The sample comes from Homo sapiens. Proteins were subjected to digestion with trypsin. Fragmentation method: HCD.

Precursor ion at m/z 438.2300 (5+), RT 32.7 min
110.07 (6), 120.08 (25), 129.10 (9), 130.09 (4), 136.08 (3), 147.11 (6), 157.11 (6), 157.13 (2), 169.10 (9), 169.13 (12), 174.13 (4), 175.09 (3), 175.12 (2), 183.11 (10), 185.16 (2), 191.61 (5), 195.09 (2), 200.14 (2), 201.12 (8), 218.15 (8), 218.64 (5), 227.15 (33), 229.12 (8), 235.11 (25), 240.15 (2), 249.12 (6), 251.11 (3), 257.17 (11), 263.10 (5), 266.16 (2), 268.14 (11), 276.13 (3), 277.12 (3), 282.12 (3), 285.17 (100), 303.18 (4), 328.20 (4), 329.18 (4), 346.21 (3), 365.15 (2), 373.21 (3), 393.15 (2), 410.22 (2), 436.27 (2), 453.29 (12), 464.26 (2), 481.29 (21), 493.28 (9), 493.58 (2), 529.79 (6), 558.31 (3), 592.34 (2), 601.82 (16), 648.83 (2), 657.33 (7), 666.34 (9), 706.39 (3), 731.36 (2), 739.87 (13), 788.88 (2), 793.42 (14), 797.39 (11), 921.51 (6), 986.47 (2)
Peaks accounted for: 147.11: y1 +K, 218.15: y2 +A, 346.21: y3 +Q, 493.28: y4 +F, 592.34: y5 +V, 706.39: y6 +N, 793.42: y7 +S, 921.51: y8 +K, 529.79: y9²⁺ +H, 558.31: y10²⁺ +G, 601.82: y11²⁺ +S, 666.34: y12²⁺ +E, 739.87: y13²⁺ +F, 493.58: y13³⁺, 797.39: y14²⁺ +D, 285.17: b2 +RQ, 191.61: b3²⁺ +P, 481.29: b4 +V, 657.33: b17³⁺, 129.10: y1-H2O, 130.09: y1-NH3, 200.14: y2-H2O, 201.12: y2-NH3, 328.20: y3-H2O, 329.18: y3-NH3, 731.36: y13-NH3²⁺, 268.14: b2-NH3, 464.26: b4-NH3, 257.17: a2, 453.29: a4, 195.09: internal GH, 229.12: internal LD, 235.11: internal DF-CO, 249.12: internal FE-CO, 263.10: internal DF, 266.16: internal HK, 276.13: internal FQ, 277.12: internal FE, 282.12: internal SGH, 410.22: internal SGHK, 110.07: imm. H, 120.08: imm. F
Leading candidate: RQPVLDFESGHKSNVFQAK, secure, 99%
Elemental formula: C97H151N29O29
Calculated monoisotopic mass: 2186.1232 Da
Share of listed intensity explained: 78%
Observed mass: 2186.114 Da
Residues whose order the peaks leave open: R1-Q2